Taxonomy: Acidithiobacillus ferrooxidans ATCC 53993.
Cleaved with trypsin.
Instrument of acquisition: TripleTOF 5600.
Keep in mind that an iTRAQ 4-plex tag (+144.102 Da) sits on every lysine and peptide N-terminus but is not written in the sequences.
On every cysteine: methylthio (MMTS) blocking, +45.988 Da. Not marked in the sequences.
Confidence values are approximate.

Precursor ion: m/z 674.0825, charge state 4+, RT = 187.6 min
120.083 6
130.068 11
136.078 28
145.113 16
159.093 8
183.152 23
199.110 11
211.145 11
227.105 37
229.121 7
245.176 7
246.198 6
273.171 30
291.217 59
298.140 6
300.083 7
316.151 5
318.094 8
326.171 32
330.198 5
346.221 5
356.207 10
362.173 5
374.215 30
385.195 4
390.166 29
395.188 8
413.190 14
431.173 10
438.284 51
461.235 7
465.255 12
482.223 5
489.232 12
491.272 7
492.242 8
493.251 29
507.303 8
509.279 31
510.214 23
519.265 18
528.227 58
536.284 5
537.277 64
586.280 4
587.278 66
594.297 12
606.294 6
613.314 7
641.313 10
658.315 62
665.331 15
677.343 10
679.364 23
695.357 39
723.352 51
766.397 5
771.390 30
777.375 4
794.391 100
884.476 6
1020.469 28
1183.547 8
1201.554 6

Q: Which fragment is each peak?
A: 794.391 -> b5+ | 587.278 -> y3+ | 537.277 -> b3+ | 658.315 -> y4+ | 291.217 -> y1+ | 528.227 -> PLDSD internal | 723.352 -> b4+ | 438.284 -> y2+ | 695.357 -> a4+ | 326.171 -> PLD internal | 509.279 -> a3+ | 273.171 -> b1+ | 374.215 -> b2+ | 771.390 -> y5+ | 390.166 -> PEY internal | 136.078 -> imm. Y | 519.265 -> b3-H2O+ | 489.232 -> PEYV internal | 211.145 -> PL internal | 431.173 -> LDSD internal | 356.207 -> b2-H2O+ | 641.313 -> PLDSDI internal | 1183.547 -> b8+ | 318.094 -> DSD internal | 159.093 -> imm. W | 300.083 -> DSD-H2O internal | 245.176 -> a1+ | 884.476 -> y6+ | 120.083 -> imm. F | 1201.554 -> y9+ | 298.140 -> APE internal | 346.221 -> a2+ | 316.151 -> LDS internal | 766.397 -> a5+ | 777.375 -> b5-NH3+

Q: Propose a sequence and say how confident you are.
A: QTYWAPEYVPLDSDILACFK
Reliability: very high, 99%
Also possible: none

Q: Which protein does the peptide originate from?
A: Ribulose bisphosphate carboxylase large chain 1 (cbbL1, P0C916), residues 15 to 34.

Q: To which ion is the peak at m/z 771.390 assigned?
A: At m/z 771.390: y5+, corresponding to the last 5 residues (LACFK), charge 1+.

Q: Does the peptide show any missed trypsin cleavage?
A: No, none.